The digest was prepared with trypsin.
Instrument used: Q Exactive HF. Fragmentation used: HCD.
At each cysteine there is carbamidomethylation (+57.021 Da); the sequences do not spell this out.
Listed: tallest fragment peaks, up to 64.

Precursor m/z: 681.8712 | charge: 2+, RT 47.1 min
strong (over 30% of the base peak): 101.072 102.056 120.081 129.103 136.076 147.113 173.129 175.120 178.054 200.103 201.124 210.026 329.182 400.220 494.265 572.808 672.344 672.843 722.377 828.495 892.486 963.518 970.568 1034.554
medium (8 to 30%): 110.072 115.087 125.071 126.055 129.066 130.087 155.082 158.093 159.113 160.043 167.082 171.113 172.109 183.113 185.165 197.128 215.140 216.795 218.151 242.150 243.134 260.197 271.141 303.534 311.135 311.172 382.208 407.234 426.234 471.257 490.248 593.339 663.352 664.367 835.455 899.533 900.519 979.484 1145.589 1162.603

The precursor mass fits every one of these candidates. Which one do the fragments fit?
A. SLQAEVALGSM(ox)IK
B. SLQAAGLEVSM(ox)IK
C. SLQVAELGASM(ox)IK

B, SLQAAGLEVSM(ox)IK. Matched b and y ions stand at 11 for A, 14 for B and 8 for C.

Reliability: near certain
Labelled peaks: immonium Q = 101.072; y8 = 892.486; a2 = 173.129; y10 = 1034.554; b2 = 201.124; b3 = 329.182; y9 = 963.518; y6 = 722.377; y1-H2O = 129.103; immonium E = 102.056; y1 = 147.113; y11-H2O++ = 572.808; b4 = 400.220; y4 = 494.265; internal QA = 200.103; y1-NH3 = 130.087; y5 = 593.339; internal GL = 171.113; b5 = 471.257; b4-H2O = 382.208; internal LQ = 242.150; internal QA-CO = 172.109; internal LE-CO = 215.140; y7 = 835.455; y11-NH3 = 1145.589; internal LE = 243.134; internal AG = 129.066; b3-H2O = 311.172; internal QAA = 271.141; y2 = 260.197; b2-H2O = 183.113; y3 = 407.234